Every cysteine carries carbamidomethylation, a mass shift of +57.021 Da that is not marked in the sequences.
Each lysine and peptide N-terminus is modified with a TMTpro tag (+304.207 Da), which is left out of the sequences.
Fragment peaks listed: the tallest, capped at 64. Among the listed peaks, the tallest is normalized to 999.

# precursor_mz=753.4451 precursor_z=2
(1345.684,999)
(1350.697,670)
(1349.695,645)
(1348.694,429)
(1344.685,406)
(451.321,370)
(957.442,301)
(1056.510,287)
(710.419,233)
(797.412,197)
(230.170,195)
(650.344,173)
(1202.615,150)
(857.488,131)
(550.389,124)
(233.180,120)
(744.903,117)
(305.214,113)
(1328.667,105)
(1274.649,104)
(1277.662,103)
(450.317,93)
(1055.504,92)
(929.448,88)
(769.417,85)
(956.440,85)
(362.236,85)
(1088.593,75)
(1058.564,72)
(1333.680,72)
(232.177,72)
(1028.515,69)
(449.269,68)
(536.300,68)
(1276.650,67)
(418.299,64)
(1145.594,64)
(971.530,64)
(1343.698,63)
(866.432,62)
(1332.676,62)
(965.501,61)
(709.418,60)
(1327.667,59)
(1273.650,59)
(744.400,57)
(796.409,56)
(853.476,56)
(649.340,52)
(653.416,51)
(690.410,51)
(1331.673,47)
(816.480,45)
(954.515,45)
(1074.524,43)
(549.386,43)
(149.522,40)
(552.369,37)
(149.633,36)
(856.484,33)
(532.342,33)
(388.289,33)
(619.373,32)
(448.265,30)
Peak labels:
y1	451.321
tag ion	305.214
y7	1088.593
b1	418.299
b5	853.476
y3	653.416
b4	690.410
y4	816.480
b6	954.515
y2	552.369
b2	532.342
b3	619.373
Leading candidate: INSAYTTK, strong
Modified residues: only the fixed ones
Chemical formula: C55[13C]14H114N12[15N]4O20
Bond coverage: 7 of 7
Observed mass: 1504.876 Da
Termini: one end was not made by the enzyme
Residues the ladder does not order: none

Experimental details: Derived from Mus musculus. The sample was digested using trypsin. Precursor fragmentation: HCD.